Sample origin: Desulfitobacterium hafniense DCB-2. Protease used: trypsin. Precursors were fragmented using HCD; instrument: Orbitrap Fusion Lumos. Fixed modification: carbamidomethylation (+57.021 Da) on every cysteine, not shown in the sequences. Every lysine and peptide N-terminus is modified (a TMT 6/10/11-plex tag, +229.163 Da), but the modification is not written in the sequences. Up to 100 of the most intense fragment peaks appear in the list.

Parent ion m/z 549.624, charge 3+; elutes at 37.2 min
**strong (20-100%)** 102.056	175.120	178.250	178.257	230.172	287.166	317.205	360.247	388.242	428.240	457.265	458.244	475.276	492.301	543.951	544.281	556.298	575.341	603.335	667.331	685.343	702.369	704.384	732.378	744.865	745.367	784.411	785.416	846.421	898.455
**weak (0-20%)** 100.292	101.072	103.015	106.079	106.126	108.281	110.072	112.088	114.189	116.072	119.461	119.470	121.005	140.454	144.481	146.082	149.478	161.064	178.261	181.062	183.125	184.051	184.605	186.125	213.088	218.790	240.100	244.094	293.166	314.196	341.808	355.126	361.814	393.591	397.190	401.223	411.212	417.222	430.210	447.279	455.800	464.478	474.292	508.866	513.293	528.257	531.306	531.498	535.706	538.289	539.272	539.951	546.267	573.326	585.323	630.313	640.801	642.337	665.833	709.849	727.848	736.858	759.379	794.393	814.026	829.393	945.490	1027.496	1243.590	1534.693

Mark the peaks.
175.120 is y1 +R, 573.326 is y4 +QNR, 287.166 is y4²⁺, 702.369 is y5 +E, 401.223 is y6²⁺ +V, 458.244 is y7²⁺ +N, 630.313 is y10²⁺ +SQE, 665.833 is y11²⁺ +A, 317.205 is b1 +S, 388.242 is b2 +A, 475.276 is b3 +S, 603.335 is b4 +Q, 732.378 is b5 +E, 846.421 is b6 +N, 945.490 is b7 +V, 314.196 is y2-NH3, 428.240 is y3-NH3, 556.298 is y4-NH3, 685.343 is y5-NH3, 784.411 is y6-NH3, 898.455 is y7-NH3, 1027.496 is y8-NH3, 457.265 is b3-H2O, 585.323 is b4-H2O, 829.393 is b6-NH3, 360.247 is a2, 447.279 is a3, 575.341 is a4, 704.384 is a5, 543.951 is p-NH3³⁺, 244.094 is int. EN, 528.257 is int. EQNR, 101.072 is immonium Q, 102.056 is immonium E, 112.088 is immonium R-NH3, 230.172 is tag ion, 544.281 is p-NH3³⁺+i, 785.416 is y6-NH3+i

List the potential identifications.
{"SASQENVEQNRR": "99%"}

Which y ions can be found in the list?
y1, y4, y5, y6, y7, y10 and y11.